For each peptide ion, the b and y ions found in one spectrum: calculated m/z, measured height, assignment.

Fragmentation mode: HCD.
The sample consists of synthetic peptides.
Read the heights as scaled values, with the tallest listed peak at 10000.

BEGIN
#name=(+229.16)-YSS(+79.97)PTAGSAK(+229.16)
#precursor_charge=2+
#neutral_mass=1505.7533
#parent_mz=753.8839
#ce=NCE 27
(376.276,900) [y1],
(393.234,1200) [b1],
(447.313,400) [y2],
(480.266,600) [b2],
(534.345,400) [y3],
(591.366,1600) [y4],
(647.264,1000) [b3],
(662.403,900) [y5],
(763.451,200) [y6],
(860.504,10000) [y7],
(916.401,400) [b6],
(1027.502,200) [y8],
(1114.534,300) [y9]
END

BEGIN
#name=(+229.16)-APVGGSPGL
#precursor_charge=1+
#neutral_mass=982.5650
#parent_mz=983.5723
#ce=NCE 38
(189.123,200) [y2],
(286.176,5098) [y3],
(301.207,10000) [b1],
(373.208,800) [y4],
(398.260,2400) [b2],
(487.251,200) [y6],
(497.328,2300) [b3],
(554.350,1801) [b4],
(586.320,100) [y7],
(611.371,2900) [b5],
(683.372,1100) [y8],
(698.403,2200) [b6],
(852.478,200) [b8]
END

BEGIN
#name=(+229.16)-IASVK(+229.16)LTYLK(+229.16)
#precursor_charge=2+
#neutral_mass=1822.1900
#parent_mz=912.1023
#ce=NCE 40
(343.254,9399) [b1],
(376.276,10000) [y1],
(414.291,5801) [b2],
(479.328,600) [b5²⁺],
(489.360,3401) [y2],
(501.323,6899) [b3],
(535.871,900) [b6²⁺],
(586.394,3401) [b7²⁺],
(600.392,4399) [b4],
(652.423,3101) [y3],
(661.944,800) [y7²⁺],
(667.926,1100) [b8²⁺],
(705.460,900) [y8²⁺],
(724.468,700) [b9²⁺],
(740.979,1899) [y9²⁺],
(753.471,3799) [y4],
(866.555,3701) [y5],
(957.650,6802) [b5],
(1070.734,3799) [b6],
(1171.781,2600) [b7],
(1223.813,2200) [y6],
(1334.845,1801) [b8],
(1409.913,1200) [y8],
(1447.929,1100) [b9],
(1480.950,2000) [y9]
END

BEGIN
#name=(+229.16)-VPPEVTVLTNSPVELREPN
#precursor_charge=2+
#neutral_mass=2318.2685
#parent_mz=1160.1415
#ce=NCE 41
(133.061,400) [y1],
(230.114,1801) [y2],
(329.239,10000) [b1],
(359.156,100) [y3],
(426.291,500) [b2],
(515.257,700) [y4],
(628.341,3000) [y5],
(652.387,700) [b4],
(751.455,300) [b5],
(757.384,300) [y6],
(852.503,400) [b6],
(856.452,100) [y7],
(953.505,1300) [y8],
(996.026,100) [y18²⁺],
(1040.537,900) [y9],
(1064.655,100) [b8],
(1154.580,600) [y10],
(1255.628,1000) [y11],
(1368.712,700) [y12],
(1467.780,300) [y13],
(1568.828,300) [y14],
(1667.896,100) [y15]
END

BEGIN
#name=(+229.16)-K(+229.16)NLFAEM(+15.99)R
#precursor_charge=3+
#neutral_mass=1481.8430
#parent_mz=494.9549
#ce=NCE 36
(175.119,3201) [y1],
(294.218,1100) [b1²⁺],
(322.154,1100) [y2],
(351.239,1801) [b2²⁺],
(407.781,3000) [b3²⁺],
(481.315,3899) [b4²⁺],
(516.834,4900) [b5²⁺],
(522.234,100) [y4],
(581.355,10000) [b6²⁺],
(587.428,100) [b1],
(654.873,400) [b7²⁺],
(669.302,200) [y5],
(961.624,100) [b4]
END

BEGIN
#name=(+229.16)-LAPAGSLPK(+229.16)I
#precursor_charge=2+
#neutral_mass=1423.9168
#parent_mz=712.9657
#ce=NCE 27
(343.254,4500) [b1],
(414.291,10000) [b2],
(506.324,500) [y8²⁺],
(511.344,200) [b3],
(541.842,900) [y9²⁺],
(582.381,300) [b4],
(586.413,3601) [y3],
(639.403,200) [b5],
(647.418,1899) [b9²⁺],
(699.497,400) [y4],
(726.435,600) [b6],
(786.529,200) [y5],
(839.519,1801) [b7],
(843.550,500) [y6],
(1011.640,6499) [y8],
(1082.677,2100) [y9]
END

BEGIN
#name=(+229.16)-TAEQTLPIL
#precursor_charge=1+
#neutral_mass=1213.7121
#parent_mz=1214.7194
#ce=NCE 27
(331.218,200) [b1],
(342.239,200) [y3],
(402.255,300) [b2],
(531.298,800) [b3],
(659.356,1100) [b4],
(760.404,3201) [b5],
(873.488,10000) [b6],
(970.541,400) [b7],
(1083.625,1500) [b8]
END

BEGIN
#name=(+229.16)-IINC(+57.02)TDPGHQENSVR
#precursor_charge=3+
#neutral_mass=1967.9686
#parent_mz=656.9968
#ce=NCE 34
(175.119,8301) [y1],
(274.187,500) [y2],
(343.254,9399) [b1],
(361.219,500) [y3],
(435.215,5098) [y7²⁺],
(456.338,7002) [b2],
(463.726,1899) [y8²⁺],
(475.262,3101) [y4],
(512.252,3301) [y9²⁺],
(570.381,5200) [b3],
(604.305,5000) [y5],
(730.412,1899) [b4],
(732.363,9902) [y6],
(831.460,2000) [b5],
(869.422,2900) [y7],
(926.444,3999) [y8],
(946.487,10000) [b6],
(1023.497,6699) [y9],
(1100.561,1400) [b8],
(1138.524,600) [y10]
END

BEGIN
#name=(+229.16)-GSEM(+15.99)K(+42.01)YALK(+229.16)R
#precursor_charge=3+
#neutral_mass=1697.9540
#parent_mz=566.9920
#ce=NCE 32
(175.119,10000) [y1],
(266.692,500) [y2²⁺],
(287.192,1400) [b1],
(358.753,1899) [y4²⁺],
(374.224,1000) [b2],
(410.707,3000) [b5²⁺],
(440.284,1600) [y5²⁺],
(492.239,1500) [b6²⁺],
(525.337,4800) [y6²⁺],
(527.757,700) [b7²⁺],
(598.855,2700) [y7²⁺],
(645.461,600) [y3],
(650.302,1600) [b4],
(716.498,800) [y4],
(762.928,3501) [b9²⁺],
(820.407,1899) [b5],
(879.561,600) [y5],
(983.471,500) [b6]
END